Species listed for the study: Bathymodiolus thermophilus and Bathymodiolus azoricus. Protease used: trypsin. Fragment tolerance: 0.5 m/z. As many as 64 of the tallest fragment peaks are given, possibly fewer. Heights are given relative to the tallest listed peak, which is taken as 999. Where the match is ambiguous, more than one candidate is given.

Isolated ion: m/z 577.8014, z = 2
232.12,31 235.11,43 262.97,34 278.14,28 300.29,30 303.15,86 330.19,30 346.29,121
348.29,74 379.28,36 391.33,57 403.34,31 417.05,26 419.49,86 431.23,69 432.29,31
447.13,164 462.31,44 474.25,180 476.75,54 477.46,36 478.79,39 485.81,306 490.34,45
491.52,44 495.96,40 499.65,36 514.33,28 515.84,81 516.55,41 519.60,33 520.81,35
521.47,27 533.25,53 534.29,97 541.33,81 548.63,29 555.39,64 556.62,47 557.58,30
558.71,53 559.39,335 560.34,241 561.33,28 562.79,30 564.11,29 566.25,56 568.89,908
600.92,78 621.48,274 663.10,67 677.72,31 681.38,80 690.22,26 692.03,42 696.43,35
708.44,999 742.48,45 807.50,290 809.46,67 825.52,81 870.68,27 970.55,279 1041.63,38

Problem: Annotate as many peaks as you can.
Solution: y2 (232.12); y3 (346.29); y4 (474.25); y5 (621.48); y6 (708.44); y7 (807.50); y8 (970.55); y8(2+) (485.81); y9 (1041.63); b3 (348.29); b5 (534.29); b6 (681.38); b7 (809.46); b3-H2O (330.19); prec-H2O(2+) (568.89)

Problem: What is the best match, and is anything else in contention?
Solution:
1. IAYVSFQNGR (confidence 0.99)

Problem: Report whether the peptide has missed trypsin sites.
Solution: Missed cleavages: none.